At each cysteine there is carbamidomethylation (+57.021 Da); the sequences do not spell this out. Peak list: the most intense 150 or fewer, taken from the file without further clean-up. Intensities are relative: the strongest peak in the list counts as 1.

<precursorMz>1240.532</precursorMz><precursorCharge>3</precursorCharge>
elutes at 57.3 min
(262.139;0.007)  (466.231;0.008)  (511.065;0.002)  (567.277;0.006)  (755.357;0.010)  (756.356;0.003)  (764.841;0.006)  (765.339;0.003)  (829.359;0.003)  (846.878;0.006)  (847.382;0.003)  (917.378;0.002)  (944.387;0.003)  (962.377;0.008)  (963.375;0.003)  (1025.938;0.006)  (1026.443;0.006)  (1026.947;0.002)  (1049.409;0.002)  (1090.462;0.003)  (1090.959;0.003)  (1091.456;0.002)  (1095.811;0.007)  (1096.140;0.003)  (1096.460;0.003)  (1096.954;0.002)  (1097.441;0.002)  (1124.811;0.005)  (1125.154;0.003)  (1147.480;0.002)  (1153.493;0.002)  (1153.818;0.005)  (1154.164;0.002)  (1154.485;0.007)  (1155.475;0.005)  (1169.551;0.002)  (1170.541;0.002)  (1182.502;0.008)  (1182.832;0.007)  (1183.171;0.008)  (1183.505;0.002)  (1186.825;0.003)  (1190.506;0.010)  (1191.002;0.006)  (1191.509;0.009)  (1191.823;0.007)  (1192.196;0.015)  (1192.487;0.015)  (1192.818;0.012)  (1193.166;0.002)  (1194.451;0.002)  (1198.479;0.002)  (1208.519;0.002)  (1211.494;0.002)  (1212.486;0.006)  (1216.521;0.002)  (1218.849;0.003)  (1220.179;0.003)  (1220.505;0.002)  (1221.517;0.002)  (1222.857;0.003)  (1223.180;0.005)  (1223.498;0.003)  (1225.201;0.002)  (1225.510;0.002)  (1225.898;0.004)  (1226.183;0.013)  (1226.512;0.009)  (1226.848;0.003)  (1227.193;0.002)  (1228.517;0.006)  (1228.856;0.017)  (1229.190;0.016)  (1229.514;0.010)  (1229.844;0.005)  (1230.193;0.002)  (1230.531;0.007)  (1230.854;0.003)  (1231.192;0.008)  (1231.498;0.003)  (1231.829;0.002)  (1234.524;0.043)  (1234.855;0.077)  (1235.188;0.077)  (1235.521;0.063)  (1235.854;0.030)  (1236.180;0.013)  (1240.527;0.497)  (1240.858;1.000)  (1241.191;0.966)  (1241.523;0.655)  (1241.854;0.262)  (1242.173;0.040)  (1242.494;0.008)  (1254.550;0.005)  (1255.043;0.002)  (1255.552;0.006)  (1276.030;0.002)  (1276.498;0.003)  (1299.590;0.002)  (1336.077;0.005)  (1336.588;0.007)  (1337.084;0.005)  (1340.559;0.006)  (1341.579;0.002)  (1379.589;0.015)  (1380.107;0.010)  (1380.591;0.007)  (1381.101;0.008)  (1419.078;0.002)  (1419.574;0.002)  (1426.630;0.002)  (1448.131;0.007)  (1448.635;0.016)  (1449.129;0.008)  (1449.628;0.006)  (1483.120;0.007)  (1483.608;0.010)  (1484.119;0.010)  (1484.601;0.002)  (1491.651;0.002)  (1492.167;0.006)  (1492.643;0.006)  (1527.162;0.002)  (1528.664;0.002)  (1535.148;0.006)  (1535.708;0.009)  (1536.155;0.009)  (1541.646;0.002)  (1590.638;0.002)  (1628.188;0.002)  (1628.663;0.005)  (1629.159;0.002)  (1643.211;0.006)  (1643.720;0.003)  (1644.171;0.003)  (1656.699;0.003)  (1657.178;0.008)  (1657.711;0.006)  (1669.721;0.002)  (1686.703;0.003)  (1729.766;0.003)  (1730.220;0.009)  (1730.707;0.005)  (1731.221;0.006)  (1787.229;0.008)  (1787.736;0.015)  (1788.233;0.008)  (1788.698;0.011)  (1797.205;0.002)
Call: SSSSSSQSSHSYKAEEYTEETEEREESTTGFDK, 99%
Matched intensity: 83%; Bonds covered: 20 of 32; Protein match: Thyroid hormone receptor-associated protein 3 (THRAP3, Q9Y2W1)
Assignments: 262.139 (y2), 466.231 (y4), 567.277 (y5), 755.357 (y7), 1169.551 (y10), 1528.664 (y13), 764.841 (y13(2+)), 1657.711 (y14), 829.359 (y14(2+)), 1025.938 (y17(2+)), 1090.462 (y18(2+)), 1190.506 (y20(2+)), 1254.550 (y21(2+)), 1336.077 (y22(2+)), 1379.589 (y23(2+)), 1448.131 (y24(2+)), 1491.651 (y25(2+)), 1535.148 (y26(2+)), 1729.766 (y30(2+)), 1153.493 (y30(3+)), 1182.502 (y31(3+)), 962.377 (b10), 1049.409 (b11), 1212.486 (b12), 1340.559 (b13), 1669.721 (b16), 1096.460 (b20(2+)), 1211.494 (b22(2+)), 1276.030 (b23(2+)), 1483.120 (b26(2+)), 1787.229 (b32(2+)), 944.387 (b10-H2O), 1194.451 (b12-H2O), 1234.524 (precursor-H2O(3+)), 1240.527 (precursor(3+)), 756.356 (y7 iso1), 765.339 (y13(2+) iso1), 963.375 (b10 iso1), 1026.443 (y17(2+) iso1), 1026.947 (y17(2+) iso2), 1090.959 (y18(2+) iso1), 1091.456 (y18(2+) iso2), 1096.954 (b20(2+) iso1), 1153.818 (y30(3+) iso1), 1182.832 (y31(3+) iso1), 1183.171 (y31(3+) iso2), 1183.505 (y31(3+) iso3), 1191.002 (y20(2+) iso1), 1191.509 (y20(2+) iso2), 1234.855 (precursor-H2O(3+) iso1), 1235.188 (precursor-H2O(3+) iso2), 1235.521 (precursor-H2O(3+) iso3), 1240.858 (precursor(3+) iso1), 1241.191 (precursor(3+) iso2), 1241.523 (precursor(3+) iso3), 1255.043 (y21(2+) iso1), 1255.552 (y21(2+) iso2), 1336.588 (y22(2+) iso1), 1337.084 (y22(2+) iso2), 1448.635 (y24(2+) iso1), 1449.129 (y24(2+) iso2), 1449.628 (y24(2+) iso3), 1787.736 (b32(2+) iso1), 1788.233 (b32(2+) iso2)

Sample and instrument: Material from Homo sapiens was analysed. The enzyme used for digestion was trypsin. Peptide fragmentation: HCD.